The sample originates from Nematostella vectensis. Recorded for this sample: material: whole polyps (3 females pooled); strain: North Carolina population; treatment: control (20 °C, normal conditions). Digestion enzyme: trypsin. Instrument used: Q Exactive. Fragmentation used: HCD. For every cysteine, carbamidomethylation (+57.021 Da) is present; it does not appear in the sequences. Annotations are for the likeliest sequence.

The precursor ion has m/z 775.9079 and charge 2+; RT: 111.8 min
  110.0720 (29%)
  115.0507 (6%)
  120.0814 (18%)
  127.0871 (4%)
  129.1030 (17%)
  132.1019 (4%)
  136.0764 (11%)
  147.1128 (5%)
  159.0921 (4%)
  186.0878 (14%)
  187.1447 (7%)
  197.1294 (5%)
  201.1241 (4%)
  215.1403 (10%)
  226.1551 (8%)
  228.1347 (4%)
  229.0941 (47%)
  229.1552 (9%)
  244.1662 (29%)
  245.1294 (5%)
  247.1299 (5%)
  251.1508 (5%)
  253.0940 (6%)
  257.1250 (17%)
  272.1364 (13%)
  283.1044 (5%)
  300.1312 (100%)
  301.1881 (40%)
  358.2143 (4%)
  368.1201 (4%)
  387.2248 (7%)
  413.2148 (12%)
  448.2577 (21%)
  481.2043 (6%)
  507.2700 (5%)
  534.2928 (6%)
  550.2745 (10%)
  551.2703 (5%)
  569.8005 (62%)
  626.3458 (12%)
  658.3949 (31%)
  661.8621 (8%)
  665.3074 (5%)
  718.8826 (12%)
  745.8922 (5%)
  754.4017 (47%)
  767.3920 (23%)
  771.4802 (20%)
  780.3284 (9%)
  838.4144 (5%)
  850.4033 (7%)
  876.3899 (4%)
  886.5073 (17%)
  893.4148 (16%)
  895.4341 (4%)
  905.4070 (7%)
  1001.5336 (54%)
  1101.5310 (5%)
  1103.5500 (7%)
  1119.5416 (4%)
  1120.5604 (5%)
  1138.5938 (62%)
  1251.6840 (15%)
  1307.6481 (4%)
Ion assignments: b3 300.1312; y10(2+) 569.8005; y10 1138.5938; y9 1001.5336; b2 229.0941; y3 301.1881; y6 658.3949; y2 244.1662; imm(H) 110.0720; precursor-17(2+) 767.3920; y4 448.2577; y7 771.4802; imm(F) 120.0814; y1-18 129.1030; y8 886.5073; b8 893.4148; y11 1251.6840; internal-NA 186.0878; a3 272.1364; y11(2+) 626.3458; y13(2+) 718.8826; b4 413.2148; b5 550.2745; b7 780.3284; y12(2+) 661.8621; y2-18 226.1551; b10 1103.5500; b1 115.0507; internal-LHDD 481.2043; internal-HD 253.0940; internal-LH 251.1508; b3-17 283.1044; b6 665.3074; y1 147.1128; internal-HDD 368.1201; b8-17 876.3899; internal-PLF 358.2143; b12 1307.6481
Peptide candidates:
#1 [Carbamyl]-ANALHDDLPLFGPK (confidence 80%)